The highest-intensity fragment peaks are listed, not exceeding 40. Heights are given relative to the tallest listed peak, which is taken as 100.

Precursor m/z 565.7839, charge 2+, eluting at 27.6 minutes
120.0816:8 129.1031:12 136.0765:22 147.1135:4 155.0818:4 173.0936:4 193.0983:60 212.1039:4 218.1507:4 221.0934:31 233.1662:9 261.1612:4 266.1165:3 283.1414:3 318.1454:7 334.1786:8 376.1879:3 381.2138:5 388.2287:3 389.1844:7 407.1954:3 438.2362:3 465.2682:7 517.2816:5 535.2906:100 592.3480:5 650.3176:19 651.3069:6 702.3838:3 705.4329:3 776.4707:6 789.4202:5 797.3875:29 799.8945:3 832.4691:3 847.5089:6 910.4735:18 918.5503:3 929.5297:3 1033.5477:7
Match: GYLFDPGYAK 99%
PTMs: none
Precursor error: +7.8 ppm
Explained intensity: 81%
Precursor neutral mass: 1129.553 Da
Residues the ladder does not order: G1-Y2
Ion assignments:
mz,ion
147.1135,y1 +K
218.1507,y2 +A
381.2138,y3 +Y
438.2362,y4 +G
535.2906,y5 +P
650.3176,y6 +D
797.3875,y7 +F
910.4735,y8 +L
221.0934,b2 +GY
334.1786,b3 +L
129.1031,y1-H2O
193.0983,a2
155.0818,internal PG
233.1662,internal LF-CO
261.1612,internal LF
318.1454,internal PGY
376.1879,internal LFD
389.1844,internal PGYA
120.0816,imm F
136.0765,imm Y

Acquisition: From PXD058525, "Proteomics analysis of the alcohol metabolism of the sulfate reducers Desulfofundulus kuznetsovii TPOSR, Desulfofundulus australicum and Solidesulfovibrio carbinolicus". Conditions of this sample: material: cells; genotype: wild type; treatment: electron donor: ethanol; dose: 20 mM; medium: sulfate basal medium with cobalt and vitamin B12; time: mid-exponential phase. Digestion of the proteins employed trypsin. Fragmentation was carried out by HCD, with Orbitrap Exploris 480 as the instrument.